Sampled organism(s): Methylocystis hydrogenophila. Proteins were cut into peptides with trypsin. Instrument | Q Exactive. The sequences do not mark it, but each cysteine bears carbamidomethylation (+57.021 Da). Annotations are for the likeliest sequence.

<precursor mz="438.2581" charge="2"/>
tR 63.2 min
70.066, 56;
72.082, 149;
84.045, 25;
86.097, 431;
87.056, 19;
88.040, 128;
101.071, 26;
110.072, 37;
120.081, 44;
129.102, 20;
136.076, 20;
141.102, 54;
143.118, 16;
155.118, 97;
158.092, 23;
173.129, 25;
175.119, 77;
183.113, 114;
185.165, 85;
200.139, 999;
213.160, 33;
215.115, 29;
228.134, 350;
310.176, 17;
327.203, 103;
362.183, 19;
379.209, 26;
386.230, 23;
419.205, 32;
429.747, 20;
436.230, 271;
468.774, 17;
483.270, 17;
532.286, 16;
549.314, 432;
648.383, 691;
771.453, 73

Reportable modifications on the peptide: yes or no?
None.

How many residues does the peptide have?
8 residues long.

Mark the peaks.
175.119 [y1], 379.209 [y3], 436.230 [y4], 549.314 [y5], 648.383 [y6], 228.134 [b2], 327.203 [b3], 158.092 [y1-NH3], 215.115 [y2-NH3], 362.183 [y3-NH3], 419.205 [y4-NH3], 532.286 [y5-NH3], 310.176 [b3-NH3], 87.056 [a1], 200.139 [a2], 429.747 [parent-NH3^2+], 185.165 [internal IV-CO], 213.160 [internal IV], 72.082 [V immonium], 86.097 [L/I immonium], 120.081 [F immonium]

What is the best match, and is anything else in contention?
NIVIGFGR
ID confidence: 99%
Other possibilities: none

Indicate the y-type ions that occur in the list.
y1, y3, y4, y5 and y6.